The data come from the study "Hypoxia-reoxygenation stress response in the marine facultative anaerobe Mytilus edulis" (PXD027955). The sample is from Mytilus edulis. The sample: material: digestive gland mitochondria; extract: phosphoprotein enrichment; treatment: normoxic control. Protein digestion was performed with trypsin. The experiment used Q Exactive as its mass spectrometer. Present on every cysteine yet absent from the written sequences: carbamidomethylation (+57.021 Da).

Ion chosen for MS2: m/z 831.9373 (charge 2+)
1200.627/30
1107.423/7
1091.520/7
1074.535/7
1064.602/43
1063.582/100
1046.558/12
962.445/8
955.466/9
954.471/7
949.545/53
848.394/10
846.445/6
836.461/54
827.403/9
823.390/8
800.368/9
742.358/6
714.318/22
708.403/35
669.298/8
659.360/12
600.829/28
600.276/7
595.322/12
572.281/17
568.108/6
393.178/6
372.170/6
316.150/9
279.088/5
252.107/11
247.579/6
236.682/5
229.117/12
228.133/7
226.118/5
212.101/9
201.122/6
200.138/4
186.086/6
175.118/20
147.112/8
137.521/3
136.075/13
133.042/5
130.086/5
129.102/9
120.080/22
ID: LDSFHNIQLGTVYR
Posterior probability: 99%
Modified residues: none | Calculated mass: 1661.8526 Da | Intensity explained: 65% | Bonds covered: 9 of 13 | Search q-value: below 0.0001
Matched peaks: 175.12 (y1) | 595.32 (y5) | 708.40 (y6) | 836.46 (y7) | 949.55 (y8) | 1063.58 (y9) | 600.83 (y10++) | 229.12 (b2) | 316.15 (b3) | 600.28 (b5) | 714.32 (b6) | 827.40 (b7) | 955.47 (b8) | 1046.56 (y9-NH3) | 201.12 (a2) | 572.28 (a5) | 200.14 (int. NI-CO) | 228.13 (int. NI) | 252.11 (int. HN) | 120.08 (F immonium) | 136.08 (Y immonium)